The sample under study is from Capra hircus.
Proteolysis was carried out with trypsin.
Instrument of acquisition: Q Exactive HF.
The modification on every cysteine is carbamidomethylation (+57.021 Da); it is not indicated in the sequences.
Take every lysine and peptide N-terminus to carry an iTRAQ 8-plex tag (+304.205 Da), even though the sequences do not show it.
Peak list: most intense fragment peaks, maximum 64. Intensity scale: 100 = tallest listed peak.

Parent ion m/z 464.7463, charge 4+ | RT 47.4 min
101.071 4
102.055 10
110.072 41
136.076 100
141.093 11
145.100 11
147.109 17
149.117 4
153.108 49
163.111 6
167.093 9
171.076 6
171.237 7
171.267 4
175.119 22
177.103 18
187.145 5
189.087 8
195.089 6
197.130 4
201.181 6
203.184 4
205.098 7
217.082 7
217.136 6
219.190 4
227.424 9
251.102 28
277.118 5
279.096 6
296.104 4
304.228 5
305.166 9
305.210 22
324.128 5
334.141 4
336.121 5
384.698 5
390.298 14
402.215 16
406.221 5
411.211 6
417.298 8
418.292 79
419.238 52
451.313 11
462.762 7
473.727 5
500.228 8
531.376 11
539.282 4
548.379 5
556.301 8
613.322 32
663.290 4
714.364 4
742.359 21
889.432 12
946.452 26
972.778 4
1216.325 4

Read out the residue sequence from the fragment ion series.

The precursor has m/z 464.7463 and charge 4+, which gives a neutral mass of 1854.956 Da.

y series read C-terminus first; origin at water plus a proton (19.018):
y1 175.119: +156.101 = R
y3 419.238: +244.119 = perhaps F + P, or L/I + M (order unknown)
y4 556.301: +137.063 = H
y5 613.322: +57.021 = G
y6 742.359: +129.037 = E
y7 889.432: +147.073 = F
y8 946.452: +57.020 = G
Intact peptide (MH+) less the final y ion: 909.51 = a stretch that the mass alone does not identify

b series from the N-terminal end, starting value H+ (1.007):
b1 418.292: +417.285 = L/I with the terminal +304.21
b2 531.376: +113.084 = L/I

b 531.376 plus y 946.452 differs from the neutral mass plus two protons by 379.14 = a stretch that the mass alone does not identify

Partial sequence: LL[gap 379.14]GFEGH[gap 244.119]R. L = Leu or Ile.

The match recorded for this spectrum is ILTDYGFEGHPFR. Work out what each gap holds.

The gap of 379.14 is TDY, calculated 379.138.
The gap of 244.119 is PF, calculated 244.121.
Whole peptide: calculated 1854.957 Da, measured 1854.956.

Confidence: 99%
Annotated peaks: E immonium at 102.055, H immonium at 110.072, Y immonium at 136.076, internal-GH-CO at 167.093, y1 at 175.119, internal-GF-CO at 177.103, internal-TD-CO at 189.087, internal-GH at 195.089, internal-GF at 205.098, internal-TD at 217.082, internal-DY-CO at 251.102, internal-FE at 277.118, internal-DY at 279.096, y2-NH3 at 305.166, tag ion at 305.210, internal-EGH at 324.128, internal-GFE at 334.141, a1 at 390.298, y3-NH3 at 402.215, b1 at 418.292, y3 at 419.238, y8 2+ at 473.727, b2 at 531.376, y4-NH3 at 539.282, y4 at 556.301, y5 at 613.322, y11 2+ at 663.290, y6 at 742.359, y7 at 889.432, y8 at 946.452